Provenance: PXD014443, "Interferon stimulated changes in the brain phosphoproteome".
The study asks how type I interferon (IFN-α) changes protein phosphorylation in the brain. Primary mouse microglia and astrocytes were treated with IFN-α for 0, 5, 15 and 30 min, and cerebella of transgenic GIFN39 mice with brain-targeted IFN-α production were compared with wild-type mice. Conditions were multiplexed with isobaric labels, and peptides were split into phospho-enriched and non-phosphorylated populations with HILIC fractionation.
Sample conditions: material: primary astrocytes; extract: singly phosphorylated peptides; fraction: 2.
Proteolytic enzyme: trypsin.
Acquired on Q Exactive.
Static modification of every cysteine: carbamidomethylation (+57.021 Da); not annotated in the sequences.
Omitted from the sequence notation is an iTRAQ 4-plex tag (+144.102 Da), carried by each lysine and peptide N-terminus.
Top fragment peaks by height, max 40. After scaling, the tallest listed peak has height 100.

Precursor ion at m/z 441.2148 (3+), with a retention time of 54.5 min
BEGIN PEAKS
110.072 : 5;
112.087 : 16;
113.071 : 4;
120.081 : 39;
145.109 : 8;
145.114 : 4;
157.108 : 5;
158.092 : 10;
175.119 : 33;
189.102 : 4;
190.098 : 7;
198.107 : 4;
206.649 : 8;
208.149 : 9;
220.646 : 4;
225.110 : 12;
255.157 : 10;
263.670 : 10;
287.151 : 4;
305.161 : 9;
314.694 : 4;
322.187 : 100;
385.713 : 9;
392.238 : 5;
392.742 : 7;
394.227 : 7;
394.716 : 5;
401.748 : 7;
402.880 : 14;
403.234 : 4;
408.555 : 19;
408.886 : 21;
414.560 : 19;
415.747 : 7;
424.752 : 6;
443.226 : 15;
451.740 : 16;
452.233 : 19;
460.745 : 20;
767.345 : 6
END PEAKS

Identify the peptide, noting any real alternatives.
RRS(+79.97)FNDFR 0.99

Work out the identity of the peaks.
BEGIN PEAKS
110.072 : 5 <?>;
112.087 : 16 <imm. R-NH3>;
113.071 : 4 <?>;
120.081 : 39 <imm. F>;
145.109 : 8 <whole tag>;
145.114 : 4 <?>;
157.108 : 5 <y1-H2O>;
158.092 : 10 <y1-NH3>;
175.119 : 33 <y1>;
189.102 : 4 <?>;
190.098 : 7 <?>;
198.107 : 4 <?>;
206.649 : 8 <?>;
208.149 : 9 <?>;
220.646 : 4 <b2-NH3(2+)>;
225.110 : 12 <?>;
255.157 : 10 <?>;
263.670 : 10 <b3-H3PO4(2+)>;
287.151 : 4 <?>;
305.161 : 9 <y2-NH3>;
314.694 : 4 <?>;
322.187 : 100 <y2>;
385.713 : 9 <?>;
392.238 : 5 <?>;
392.742 : 7 <?>;
394.227 : 7 <b5-H3PO4(2+)>;
394.716 : 5 <?>;
401.748 : 7 <?>;
402.880 : 14 <?>;
403.234 : 4 <?>;
408.555 : 19 <p-H3PO4(3+)>;
408.886 : 21 <p-H3PO4(3+) M+1>;
414.560 : 19 <?>;
415.747 : 7 <?>;
424.752 : 6 <?>;
443.226 : 15 <?>;
451.740 : 16 <b6-H3PO4(2+)>;
452.233 : 19 <?>;
460.745 : 20 <?>;
767.345 : 6 <y6-H3PO4>
END PEAKS